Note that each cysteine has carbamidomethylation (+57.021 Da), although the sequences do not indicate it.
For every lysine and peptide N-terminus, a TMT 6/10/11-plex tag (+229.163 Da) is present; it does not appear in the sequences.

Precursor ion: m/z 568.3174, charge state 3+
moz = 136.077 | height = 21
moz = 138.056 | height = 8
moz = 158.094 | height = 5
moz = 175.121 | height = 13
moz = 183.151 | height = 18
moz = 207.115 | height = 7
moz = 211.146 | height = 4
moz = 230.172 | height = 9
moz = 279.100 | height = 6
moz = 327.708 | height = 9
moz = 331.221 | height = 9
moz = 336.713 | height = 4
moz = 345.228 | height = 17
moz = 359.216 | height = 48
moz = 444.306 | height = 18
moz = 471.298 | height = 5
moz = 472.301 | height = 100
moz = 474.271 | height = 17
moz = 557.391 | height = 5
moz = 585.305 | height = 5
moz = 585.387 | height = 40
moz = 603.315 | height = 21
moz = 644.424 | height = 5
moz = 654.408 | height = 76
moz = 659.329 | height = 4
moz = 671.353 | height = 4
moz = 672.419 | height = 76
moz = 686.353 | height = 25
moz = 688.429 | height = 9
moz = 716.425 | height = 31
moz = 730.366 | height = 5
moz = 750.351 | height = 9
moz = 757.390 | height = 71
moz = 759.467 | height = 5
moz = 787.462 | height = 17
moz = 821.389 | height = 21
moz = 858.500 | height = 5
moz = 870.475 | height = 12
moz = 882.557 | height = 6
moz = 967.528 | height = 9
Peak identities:
m/z 175.121: y1
m/z 345.228: y3
m/z 474.271: y4
m/z 603.315: y5
m/z 750.351: y6
m/z 821.389: y7
m/z 359.216: b1
m/z 472.301: b2
m/z 585.387: b3
m/z 672.419: b4
m/z 882.557: b6
m/z 158.094: y1-NH3
m/z 585.305: y5-H2O
m/z 686.353: y6-CH4SO
m/z 757.390: y7-CH4SO
m/z 870.475: y8-CH4SO
m/z 967.528: y9-CH4SO
m/z 654.408: b4-H2O
m/z 331.221: a1
m/z 444.306: a2
m/z 557.391: a3
m/z 644.424: a4
m/z 183.151: int PI-CO
m/z 211.146: int PI
m/z 230.172: cleaved tag
Call: EIISPIAM[+15.9949]EEGLR
Assignment confidence: 99%
Other possibilities: n/a
Monoisotopic mass: 1701.9174 Da; Precursor error: +7.6 ppm; Bonds covered: 10 of 12; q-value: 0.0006; Protein's organism: Desulfitobacterium hafniense; Observed mass: 1701.930 Da

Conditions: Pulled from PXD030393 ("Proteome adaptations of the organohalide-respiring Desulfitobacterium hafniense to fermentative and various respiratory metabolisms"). The sample comes from Desulfitobacterium hafniense DCB-2. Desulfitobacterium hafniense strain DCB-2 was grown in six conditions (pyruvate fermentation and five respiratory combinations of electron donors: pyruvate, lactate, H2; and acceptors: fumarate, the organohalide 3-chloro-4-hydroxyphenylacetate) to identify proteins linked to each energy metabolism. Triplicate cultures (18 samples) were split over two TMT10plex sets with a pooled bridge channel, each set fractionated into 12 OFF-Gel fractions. Sample details: strain: DCB-2; material: cells; extract: OFF-Gel peptide fraction; fraction: 01. Enzyme: trypsin. For these measurements the instrument was Orbitrap Fusion Lumos and fragmentation was done by HCD.